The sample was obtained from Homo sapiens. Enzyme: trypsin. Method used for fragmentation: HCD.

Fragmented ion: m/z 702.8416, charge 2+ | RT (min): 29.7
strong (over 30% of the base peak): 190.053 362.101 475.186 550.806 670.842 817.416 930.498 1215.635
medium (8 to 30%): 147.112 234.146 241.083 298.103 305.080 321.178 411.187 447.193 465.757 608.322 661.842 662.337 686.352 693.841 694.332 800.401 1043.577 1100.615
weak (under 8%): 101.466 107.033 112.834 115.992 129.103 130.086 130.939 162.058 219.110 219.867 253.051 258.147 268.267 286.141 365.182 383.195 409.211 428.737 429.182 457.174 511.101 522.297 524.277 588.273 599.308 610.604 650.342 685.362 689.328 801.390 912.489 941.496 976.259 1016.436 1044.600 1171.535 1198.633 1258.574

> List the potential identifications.
(ac)-M(ox)DGLLNPRESSK 0.99

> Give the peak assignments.
147.11 = y(1); 234.15 = y(2); 321.18 = y(3); 817.42 = y(7); 409.21 = y(7) 2+; 930.50 = y(8); 465.76 = y(8) 2+; 1043.58 = y(9); 522.30 = y(9) 2+; 1100.62 = y(10); 550.81 = y(10) 2+; 1215.64 = y(11); 608.32 = y(11) 2+; 190.05 = b(1); 305.08 = b(2); 362.10 = b(3); 475.19 = b(4); 588.27 = b(5); 1171.54 = b(10); 1258.57 = b(11); 129.10 = y(1)-H2O; 130.09 = y(1)-NH3; 685.36 = y(6)-H2O; 686.35 = y(6)-NH3; 800.40 = y(7)-NH3; 912.49 = y(8)-H2O; 599.31 = y(11)-H2O 2+; 241.08 = b(2)-CH4SO; 298.10 = b(3)-CH4SO; 411.19 = b(4)-CH4SO; 457.17 = b(4)-H2O; 162.06 = a(1); 447.19 = a(4); 670.84 = p-CH4SO 2+; 693.84 = p-H2O 2+; 694.33 = p-NH3 2+; 286.14 = int(DGL)